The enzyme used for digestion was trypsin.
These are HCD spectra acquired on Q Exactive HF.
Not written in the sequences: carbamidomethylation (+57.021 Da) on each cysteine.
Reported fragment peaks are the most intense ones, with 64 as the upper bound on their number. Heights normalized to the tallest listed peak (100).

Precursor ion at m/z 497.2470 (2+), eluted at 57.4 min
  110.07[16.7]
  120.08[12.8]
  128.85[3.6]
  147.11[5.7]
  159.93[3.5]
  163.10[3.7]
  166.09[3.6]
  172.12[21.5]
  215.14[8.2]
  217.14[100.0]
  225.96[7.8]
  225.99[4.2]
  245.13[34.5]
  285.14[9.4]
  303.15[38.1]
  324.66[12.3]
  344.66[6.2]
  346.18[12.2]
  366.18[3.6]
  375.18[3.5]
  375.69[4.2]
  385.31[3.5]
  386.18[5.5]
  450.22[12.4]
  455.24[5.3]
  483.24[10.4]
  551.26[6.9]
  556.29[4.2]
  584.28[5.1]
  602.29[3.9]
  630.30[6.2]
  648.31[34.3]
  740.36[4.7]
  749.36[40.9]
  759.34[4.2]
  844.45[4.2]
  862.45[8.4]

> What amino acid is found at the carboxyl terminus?
Phenylalanine (F)

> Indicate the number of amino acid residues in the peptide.
Its length is 8 residues.

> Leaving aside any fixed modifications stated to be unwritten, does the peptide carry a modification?
No modifications to list.

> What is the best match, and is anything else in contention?
MLTPTFHF
Conf.: 99%

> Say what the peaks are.
* 166.09 = y1
* 303.15 = y2
* 450.22 = y3
* 551.26 = y4
* 648.31 = y5
* 324.66 = y5 2+
* 749.36 = y6
* 375.18 = y6 2+
* 862.45 = y7
* 245.13 = b2
* 346.18 = b3
* 285.14 = y2-H2O
* 630.30 = y5-H2O
* 366.18 = y6-H2O 2+
* 844.45 = y7-H2O
* 217.14 = a2
* 215.14 = int. LT
* 386.18 = int. TFH
* 483.24 = int. PTFH
* 110.07 = imm H
* 120.08 = imm F

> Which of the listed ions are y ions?
y1, y2, y3, y4, y5, y6 and y7.

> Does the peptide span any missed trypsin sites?
Zero missed sites.

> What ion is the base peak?
The ion a2 gives the peak at m/z 217.14; it corresponds to the first 2 residues (ML), charge 1+, minus CO.